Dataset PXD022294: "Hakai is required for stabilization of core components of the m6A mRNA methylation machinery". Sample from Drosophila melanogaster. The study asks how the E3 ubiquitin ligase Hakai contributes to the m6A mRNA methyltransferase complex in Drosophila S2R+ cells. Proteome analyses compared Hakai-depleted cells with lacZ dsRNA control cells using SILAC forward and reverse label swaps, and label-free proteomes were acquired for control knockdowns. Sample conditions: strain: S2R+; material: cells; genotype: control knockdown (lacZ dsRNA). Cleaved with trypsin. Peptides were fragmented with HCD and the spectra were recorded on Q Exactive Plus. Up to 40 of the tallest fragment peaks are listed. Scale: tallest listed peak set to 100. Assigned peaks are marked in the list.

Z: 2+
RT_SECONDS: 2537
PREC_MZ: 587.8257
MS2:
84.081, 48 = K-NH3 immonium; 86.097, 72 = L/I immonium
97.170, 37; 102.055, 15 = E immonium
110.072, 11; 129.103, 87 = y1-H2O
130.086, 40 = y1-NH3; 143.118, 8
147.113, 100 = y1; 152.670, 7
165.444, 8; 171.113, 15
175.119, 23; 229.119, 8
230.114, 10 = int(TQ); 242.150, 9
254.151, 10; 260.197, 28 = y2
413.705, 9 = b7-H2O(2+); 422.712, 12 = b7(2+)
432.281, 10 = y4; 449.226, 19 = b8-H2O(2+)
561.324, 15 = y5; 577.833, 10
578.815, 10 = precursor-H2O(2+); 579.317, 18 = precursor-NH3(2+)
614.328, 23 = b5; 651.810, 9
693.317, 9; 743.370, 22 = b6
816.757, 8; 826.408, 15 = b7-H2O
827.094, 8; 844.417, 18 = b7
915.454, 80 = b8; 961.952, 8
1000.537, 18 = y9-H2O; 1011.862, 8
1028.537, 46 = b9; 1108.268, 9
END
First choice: RLTQDETALK
Confidence: 99%
Calculated monoisotopic mass: 1173.6354 Da
Error: +1.3 ppm
Explained intensity: 78%
Protein match: Uncharacterized protein, isoform C (CG1295, M9MRV7)
Position in protein: 2351-2360
Measured neutral mass: 1173.637 Da